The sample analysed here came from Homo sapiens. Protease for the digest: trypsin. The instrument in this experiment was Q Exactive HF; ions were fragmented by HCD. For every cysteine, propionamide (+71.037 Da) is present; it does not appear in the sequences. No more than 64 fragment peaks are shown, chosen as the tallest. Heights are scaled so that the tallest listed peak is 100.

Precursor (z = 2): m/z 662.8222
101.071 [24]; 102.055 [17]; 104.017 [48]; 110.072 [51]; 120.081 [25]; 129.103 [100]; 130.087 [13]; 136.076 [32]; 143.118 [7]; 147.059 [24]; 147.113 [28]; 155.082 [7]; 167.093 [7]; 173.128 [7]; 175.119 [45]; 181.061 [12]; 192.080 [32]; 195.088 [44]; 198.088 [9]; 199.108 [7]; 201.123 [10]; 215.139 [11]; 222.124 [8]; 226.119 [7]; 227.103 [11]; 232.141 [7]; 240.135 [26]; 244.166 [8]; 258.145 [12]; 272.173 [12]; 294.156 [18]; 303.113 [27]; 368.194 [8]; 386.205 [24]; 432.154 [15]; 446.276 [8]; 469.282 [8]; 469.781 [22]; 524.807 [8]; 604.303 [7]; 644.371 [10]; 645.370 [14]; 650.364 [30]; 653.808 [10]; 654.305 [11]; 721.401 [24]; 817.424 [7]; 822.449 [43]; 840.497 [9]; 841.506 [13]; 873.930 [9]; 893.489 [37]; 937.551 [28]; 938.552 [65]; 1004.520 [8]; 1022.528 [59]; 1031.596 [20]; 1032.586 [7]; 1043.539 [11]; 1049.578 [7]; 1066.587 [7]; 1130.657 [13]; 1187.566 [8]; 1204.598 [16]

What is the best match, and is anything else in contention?
CQEATAGFTIGR
Estimated confidence: 99%

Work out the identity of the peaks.
| m/z | ion |
|---|---|
| 101.07 | imm(Q) |
| 102.06 | imm(E) |
| 120.08 | imm(F) |
| 147.06 | a1 |
| 175.12 | y1 |
| 232.14 | y2 |
| 303.11 | b2 |
| 432.15 | b3 |
| 446.28 | y4 |
| 650.36 | y6 |
| 654.31 | prec-NH3^2 |
| 721.40 | y7 |
| 822.45 | y8 |
| 893.49 | y9 |
| 1004.52 | y10-H2O |
| 1022.53 | y10 |